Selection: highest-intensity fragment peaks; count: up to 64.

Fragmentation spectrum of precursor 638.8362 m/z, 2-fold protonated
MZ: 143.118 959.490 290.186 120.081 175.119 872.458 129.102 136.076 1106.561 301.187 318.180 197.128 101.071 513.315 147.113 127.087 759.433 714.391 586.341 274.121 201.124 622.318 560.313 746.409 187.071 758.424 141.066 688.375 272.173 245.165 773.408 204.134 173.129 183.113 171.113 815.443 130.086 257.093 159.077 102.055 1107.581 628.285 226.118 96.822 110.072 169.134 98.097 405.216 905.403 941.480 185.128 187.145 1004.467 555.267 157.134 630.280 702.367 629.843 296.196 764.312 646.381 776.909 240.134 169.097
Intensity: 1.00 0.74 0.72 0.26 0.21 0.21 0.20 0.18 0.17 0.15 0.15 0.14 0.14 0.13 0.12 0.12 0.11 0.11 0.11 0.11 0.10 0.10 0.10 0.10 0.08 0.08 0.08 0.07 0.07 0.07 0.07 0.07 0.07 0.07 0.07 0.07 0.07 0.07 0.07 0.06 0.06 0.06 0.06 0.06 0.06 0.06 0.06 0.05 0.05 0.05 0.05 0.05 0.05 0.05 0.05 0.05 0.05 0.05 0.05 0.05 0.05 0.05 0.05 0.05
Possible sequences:
1) [Carbamidomethyl]-LFSGTSNPGLAR (confidence 80%)
2) anything else (confidence 20%)
Measured neutral mass: 1275.658 Da
Peaks accounted for: 120.081 is immonium F; 141.066 is internal GT-H2O; 143.118 is a1; 157.134 is internal LA-CO; 159.077 is internal GT; 171.113 is b1; 175.119 is y1; 185.128 is internal LA; 290.186 is a2; 318.180 is b2; 405.216 is b3; 513.315 is y5; 714.391 is y7; 815.443 is y8; 872.458 is y9; 941.480 is y10-H2O; 959.490 is y10; 1106.561 is y11

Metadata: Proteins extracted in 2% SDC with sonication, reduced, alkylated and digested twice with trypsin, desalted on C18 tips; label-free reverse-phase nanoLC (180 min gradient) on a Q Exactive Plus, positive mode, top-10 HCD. The sample: organism: Synechococcus; treatment: uninfected. Digest: trypsin. The fragmentation method was HCD.